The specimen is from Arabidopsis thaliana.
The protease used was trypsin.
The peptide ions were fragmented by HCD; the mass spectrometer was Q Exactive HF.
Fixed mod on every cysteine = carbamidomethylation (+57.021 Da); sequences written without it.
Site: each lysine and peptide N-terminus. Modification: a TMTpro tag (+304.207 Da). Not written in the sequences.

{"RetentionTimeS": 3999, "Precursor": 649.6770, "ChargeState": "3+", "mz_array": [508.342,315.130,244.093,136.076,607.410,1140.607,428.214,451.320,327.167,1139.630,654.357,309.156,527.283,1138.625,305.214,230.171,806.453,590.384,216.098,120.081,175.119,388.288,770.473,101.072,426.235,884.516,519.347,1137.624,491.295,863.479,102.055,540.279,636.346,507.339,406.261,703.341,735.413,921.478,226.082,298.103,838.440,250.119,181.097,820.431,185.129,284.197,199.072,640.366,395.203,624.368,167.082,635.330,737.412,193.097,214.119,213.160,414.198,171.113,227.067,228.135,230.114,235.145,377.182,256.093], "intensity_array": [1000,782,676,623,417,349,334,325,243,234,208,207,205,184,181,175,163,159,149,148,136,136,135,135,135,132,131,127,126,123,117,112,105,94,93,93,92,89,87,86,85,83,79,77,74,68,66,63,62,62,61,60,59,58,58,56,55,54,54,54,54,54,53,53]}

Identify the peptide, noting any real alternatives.
TLATDGYDAVQIGYR (0.99)

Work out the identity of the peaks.
mz,ion
101.072,imm Q
136.076,imm Y
175.119,y1+
305.214,whole tag
395.203,y3+
406.261,b1+
519.347,b2+
590.384,b3+
636.346,y5+
735.413,y6+
806.453,b5+
863.479,b6+
921.478,y8+

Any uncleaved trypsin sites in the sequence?
It has none.